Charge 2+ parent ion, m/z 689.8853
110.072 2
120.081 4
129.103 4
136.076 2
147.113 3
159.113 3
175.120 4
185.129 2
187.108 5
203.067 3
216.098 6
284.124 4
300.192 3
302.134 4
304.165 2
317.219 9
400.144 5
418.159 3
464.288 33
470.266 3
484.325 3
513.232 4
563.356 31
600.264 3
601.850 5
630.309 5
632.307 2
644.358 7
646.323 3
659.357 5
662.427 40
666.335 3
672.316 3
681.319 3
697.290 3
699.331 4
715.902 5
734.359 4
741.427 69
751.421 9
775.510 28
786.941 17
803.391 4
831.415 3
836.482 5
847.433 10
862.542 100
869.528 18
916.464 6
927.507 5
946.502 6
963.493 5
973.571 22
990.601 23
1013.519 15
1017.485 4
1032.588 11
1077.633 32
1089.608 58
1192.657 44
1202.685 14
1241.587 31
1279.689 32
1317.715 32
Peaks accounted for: {"120.081": "immonium F", "129.103": "y1-H2O", "147.113": "y1", "159.113": "a2", "187.108": "b2", "203.067": "int SD", "216.098": "int SQ", "284.124": "b3-H2O", "300.192": "y3-NH3", "302.134": "b3", "304.165": "int VFG", "317.219": "y3", "418.159": "int SDSQ", "464.288": "y4", "563.356": "y5", "662.427": "y6", "699.331": "b7-H2O", "775.510": "y7", "862.542": "y8", "973.571": "y9-NH3", "990.601": "y9", "1077.633": "y10", "1192.657": "y11", "1279.689": "y12"}
Possible peptides:
* VSDSQSIVVFGLK	very strong, 99%
Modified residues: none; Elemental formula: C62H103N15O20; Theoretical neutral mass: 1377.7504 Da; Mass error: +4.1 ppm; Intensity explained: 52%; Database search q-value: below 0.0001; Residues whose order the peaks leave open: G11-L12

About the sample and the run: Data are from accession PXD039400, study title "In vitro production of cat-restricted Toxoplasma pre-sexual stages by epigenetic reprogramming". Organisms in this study: Homo sapiens and Toxoplasma gondii RH. The sample: strain: RH AP2XII-1 mAID / AP2XI-2 mAID; material: infected human foreskin fibroblast cells; genotype: AP2XII-1 and AP2XI-2 conditional double knockdown (auxin-inducible degron); treatment: indole-3-acetic acid (AP2 depletion); time: 48 h; medium: DMEM with 10% fetal bovine serum. Proteolysis: trypsin. The measurements were made on Q Exactive HF.